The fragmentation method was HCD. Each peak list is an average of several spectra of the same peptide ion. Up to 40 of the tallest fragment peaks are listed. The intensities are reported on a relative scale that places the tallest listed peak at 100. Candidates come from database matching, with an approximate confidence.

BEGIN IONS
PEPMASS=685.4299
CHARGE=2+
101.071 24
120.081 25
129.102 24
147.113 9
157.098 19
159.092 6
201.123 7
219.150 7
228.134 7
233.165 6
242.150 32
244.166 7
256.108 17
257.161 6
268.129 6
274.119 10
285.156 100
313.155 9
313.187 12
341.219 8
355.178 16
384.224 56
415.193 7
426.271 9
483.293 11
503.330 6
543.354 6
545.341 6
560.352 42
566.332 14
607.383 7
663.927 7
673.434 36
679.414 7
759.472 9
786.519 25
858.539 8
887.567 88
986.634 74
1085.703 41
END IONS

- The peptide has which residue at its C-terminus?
  Lysine, written K.

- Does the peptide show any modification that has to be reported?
  Yes, it has carbamylation on the N-terminus.

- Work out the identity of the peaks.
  {"147.11": "y1", "503.33": "y4", "560.35": "y5", "673.43": "y6", "786.52": "y7", "887.57": "y8", "986.63": "y9", "1085.70": "y10", "543.35": "y10(2+)", "607.38": "y11(2+)", "157.10": "b1", "285.16": "b2", "384.22": "b3", "483.29": "b4", "268.13": "b2-NH3", "566.33": "b5-H2O", "679.41": "b6-H2O", "129.10": "a1", "257.16": "a2", "201.12": "VT internal", "228.13": "QV internal", "101.07": "Imm-Q"}

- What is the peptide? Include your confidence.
  [Carbamyl]-LQVVTLLGSLRK 0.99